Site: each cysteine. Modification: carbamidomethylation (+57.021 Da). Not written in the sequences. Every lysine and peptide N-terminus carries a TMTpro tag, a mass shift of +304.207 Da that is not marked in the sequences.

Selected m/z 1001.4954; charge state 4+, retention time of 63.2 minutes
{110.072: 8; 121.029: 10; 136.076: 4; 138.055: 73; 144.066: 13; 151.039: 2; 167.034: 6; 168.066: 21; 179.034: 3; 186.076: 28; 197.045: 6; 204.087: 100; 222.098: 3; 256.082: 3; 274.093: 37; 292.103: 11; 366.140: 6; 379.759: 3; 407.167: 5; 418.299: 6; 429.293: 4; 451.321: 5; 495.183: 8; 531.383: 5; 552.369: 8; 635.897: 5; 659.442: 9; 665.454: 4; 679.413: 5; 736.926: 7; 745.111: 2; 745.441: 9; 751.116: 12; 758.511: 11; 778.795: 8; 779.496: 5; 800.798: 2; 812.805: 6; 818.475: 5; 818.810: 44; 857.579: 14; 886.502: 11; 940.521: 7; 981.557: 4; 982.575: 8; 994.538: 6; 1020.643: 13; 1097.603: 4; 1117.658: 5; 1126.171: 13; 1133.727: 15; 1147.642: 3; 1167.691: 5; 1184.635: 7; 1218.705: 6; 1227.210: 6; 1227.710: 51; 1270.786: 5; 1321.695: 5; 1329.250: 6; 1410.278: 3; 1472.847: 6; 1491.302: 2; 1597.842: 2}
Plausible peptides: unassigned
Measured neutral mass: 4001.952 Da

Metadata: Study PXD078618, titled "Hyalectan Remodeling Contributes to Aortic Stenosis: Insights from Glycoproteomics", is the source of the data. The sample was obtained from Homo sapiens. The sample: material: aortic valve leaflet; extract: guanidine HCl extract, glycopeptide enriched (HILIC-Z); multiplexed groups: control valve, noncalcified and calcified regions of diseased valve, pooled reference. Protease: trypsin. Peptides were fragmented with HCD and the spectra were recorded on Orbitrap Ascend.